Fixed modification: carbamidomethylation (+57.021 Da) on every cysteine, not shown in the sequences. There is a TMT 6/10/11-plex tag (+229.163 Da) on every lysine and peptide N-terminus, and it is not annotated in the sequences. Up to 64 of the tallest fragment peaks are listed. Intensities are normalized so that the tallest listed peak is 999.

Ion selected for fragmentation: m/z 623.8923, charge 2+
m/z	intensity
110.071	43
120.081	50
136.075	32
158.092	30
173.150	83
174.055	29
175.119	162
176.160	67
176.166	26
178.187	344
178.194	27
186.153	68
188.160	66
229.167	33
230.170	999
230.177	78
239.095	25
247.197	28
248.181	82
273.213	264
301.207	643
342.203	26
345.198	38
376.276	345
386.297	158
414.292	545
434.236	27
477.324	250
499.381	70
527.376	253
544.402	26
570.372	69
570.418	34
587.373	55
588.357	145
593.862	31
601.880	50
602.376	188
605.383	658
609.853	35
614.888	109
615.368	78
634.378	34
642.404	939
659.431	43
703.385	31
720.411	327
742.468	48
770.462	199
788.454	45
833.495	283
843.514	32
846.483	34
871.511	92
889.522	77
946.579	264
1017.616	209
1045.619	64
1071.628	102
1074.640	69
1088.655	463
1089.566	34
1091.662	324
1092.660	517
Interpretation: ALLDQTK
Probability: 99%
Formula: C50[13C]8H101N11[15N]2O16
Monoisotopic mass: 1245.7698 Da
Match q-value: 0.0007
Organism: Homo sapiens
Precursor neutral mass: 1245.770 Da
What each peak is:
110.071	43	?
120.081	50	?
136.075	32	?
158.092	30	?
173.150	83	?
174.055	29	?
175.119	162	?
176.160	67	?
176.166	26	?
178.187	344	?
178.194	27	?
186.153	68	?
188.160	66	?
229.167	33	?
230.170	999	whole tag
230.177	78	?
239.095	25	?
247.197	28	?
248.181	82	?
273.213	264	a1
301.207	643	b1
342.203	26	internal LLD
345.198	38	?
376.276	345	y1
386.297	158	a2
414.292	545	b2
434.236	27	?
477.324	250	y2
499.381	70	a3
527.376	253	b3
544.402	26	?
570.372	69	?
570.418	34	?
587.373	55	y3-H2O
588.357	145	y3-NH3
593.862	31	?
601.880	50	?
602.376	188	?
605.383	658	y3
609.853	35	?
614.888	109	precursor-H2O²⁺
615.368	78	?
634.378	34	?
642.404	939	b4
659.431	43	?
703.385	31	y4-NH3
720.411	327	y4
742.468	48	a5
770.462	199	b5
788.454	45	?
833.495	283	y5
843.514	32	a6
846.483	34	?
871.511	92	b6
889.522	77	?
946.579	264	y6
1017.616	209	?
1045.619	64	?
1071.628	102	?
1074.640	69	?
1088.655	463	?
1089.566	34	?
1091.662	324	?
1092.660	517	?

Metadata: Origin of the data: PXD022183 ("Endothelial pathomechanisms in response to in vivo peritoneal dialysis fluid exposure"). The sample under study is from Homo sapiens. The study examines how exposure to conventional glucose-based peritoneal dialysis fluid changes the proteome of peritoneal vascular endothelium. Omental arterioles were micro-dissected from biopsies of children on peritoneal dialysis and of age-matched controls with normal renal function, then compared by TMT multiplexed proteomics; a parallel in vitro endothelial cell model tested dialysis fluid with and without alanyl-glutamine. Protein digestion was performed with trypsin. Spectra from Q Exactive, fragmentation method HCD.